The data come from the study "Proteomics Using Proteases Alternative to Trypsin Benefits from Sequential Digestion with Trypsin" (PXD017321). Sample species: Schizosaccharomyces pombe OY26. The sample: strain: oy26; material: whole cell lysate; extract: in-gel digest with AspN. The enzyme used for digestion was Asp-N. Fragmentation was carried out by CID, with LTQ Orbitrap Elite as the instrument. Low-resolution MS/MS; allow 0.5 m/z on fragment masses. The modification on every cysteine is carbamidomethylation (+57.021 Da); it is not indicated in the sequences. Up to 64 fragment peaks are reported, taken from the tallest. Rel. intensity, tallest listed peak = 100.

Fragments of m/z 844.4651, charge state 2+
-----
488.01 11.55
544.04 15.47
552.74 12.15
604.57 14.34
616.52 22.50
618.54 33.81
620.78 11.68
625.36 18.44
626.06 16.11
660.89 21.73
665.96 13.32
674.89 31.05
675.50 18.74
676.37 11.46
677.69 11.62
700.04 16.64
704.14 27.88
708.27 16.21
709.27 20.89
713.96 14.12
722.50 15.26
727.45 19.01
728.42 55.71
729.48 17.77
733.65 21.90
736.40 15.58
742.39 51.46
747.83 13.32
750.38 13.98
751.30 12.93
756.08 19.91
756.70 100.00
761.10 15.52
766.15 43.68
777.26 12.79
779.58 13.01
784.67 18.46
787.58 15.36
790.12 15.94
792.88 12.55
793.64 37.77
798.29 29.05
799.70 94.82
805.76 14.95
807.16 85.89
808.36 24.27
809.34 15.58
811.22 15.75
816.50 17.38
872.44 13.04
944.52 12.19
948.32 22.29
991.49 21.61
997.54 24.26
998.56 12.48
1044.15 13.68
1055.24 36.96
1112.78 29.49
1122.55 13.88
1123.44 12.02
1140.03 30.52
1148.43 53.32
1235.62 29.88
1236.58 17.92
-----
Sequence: MIQNEKKHLILYTG (99%)
Molecular formula: C76H126N20O21S | Monoisotopic mass: 1686.9127 Da | Bond coverage: 8 of 13 | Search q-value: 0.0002 | Protein match: Putative glutamate--cysteine ligase regulatory subunit (SPCC737.06c, O94246) | Location: 1-14 | Organism: Schizosaccharomyces pombe | Precursor neutral mass: 1686.916 Da | Order taken from the database: M1-I2, Q3-K6, H8-L9
Annotated peaks:
m/z 816.50: y7
m/z 944.52: y8
m/z 722.50: y12²⁺
m/z 872.44: b7
m/z 1122.55: b9
m/z 1235.62: b10
m/z 618.54: b10²⁺
m/z 674.89: b11²⁺
m/z 756.70: b12²⁺
m/z 807.16: b13²⁺
m/z 727.45: b6-NH3
m/z 991.49: b8-H2O
m/z 1123.44: b9+i
m/z 1236.58: b10+i